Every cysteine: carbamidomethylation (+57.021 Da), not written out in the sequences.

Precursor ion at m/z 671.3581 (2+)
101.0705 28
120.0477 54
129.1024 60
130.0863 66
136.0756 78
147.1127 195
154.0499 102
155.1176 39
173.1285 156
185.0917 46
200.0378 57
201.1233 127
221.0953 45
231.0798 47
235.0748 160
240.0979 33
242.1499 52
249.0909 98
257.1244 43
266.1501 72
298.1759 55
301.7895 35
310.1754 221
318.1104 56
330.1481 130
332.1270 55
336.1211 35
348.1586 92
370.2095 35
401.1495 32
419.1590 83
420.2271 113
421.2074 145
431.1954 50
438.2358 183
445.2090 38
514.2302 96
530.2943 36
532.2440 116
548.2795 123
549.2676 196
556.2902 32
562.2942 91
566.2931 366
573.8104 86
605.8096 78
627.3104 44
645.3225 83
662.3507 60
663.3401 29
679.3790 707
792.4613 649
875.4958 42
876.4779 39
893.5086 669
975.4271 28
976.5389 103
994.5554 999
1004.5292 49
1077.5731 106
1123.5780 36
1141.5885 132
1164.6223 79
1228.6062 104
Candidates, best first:
- LSM[Oxidation]TTLLQQYK - very strong, 99%
Modifications: oxidation on M3 | Precursor mass error: +0.5 ppm | Intensity explained: 84% | Bonds covered: 9 of 10 | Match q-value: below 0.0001 | Taxon: Sordaria macrospora | Stretches of unproven order: L1-S2
What each peak is: 101.0705 is Q immonium; 129.1024 is y1-H2O; 130.0863 is y1-NH3; 136.0756 is Y immonium; 147.1127 is y1; 173.1285 is a2; 201.1233 is b2; 221.0953 is int(M[Oxidation]T-CO); 231.0798 is int(M[Oxidation]T-H2O); 235.0748 is int(SM[Oxidation]); 242.1499 is int(LQ); 249.0909 is int(M[Oxidation]T); 257.1244 is int(QQ); 310.1754 is y2; 318.1104 is int(SM[Oxidation]T-H2O); 330.1481 is b3-H2O; 336.1211 is int(SM[Oxidation]T); 348.1586 is b3; 370.2095 is int(LQQ); 420.2271 is y3-H2O; 421.2074 is y3-NH3; 431.1954 is b4-H2O; 438.2358 is y3; 532.2440 is b5-H2O; 548.2795 is y4-H2O; 549.2676 is y4-NH3; 562.2942 is y9-H2O^2; 566.2931 is y4; 605.8096 is y10-H2O^2; 645.3225 is b6-H2O; 662.3507 is precursor-H2O^2; 663.3401 is b6; 679.3790 is y5; 792.4613 is y6; 875.4958 is y7-H2O; 876.4779 is y7-NH3; 893.5086 is y7; 976.5389 is y8-H2O; 994.5554 is y8; 1123.5780 is y9-H2O; 1141.5885 is y9; 1164.6223 is y10-CH4SO

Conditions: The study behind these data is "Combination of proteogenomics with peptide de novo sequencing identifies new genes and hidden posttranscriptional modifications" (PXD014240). This one is from Sordaria macrospora. The digesting enzyme was trypsin.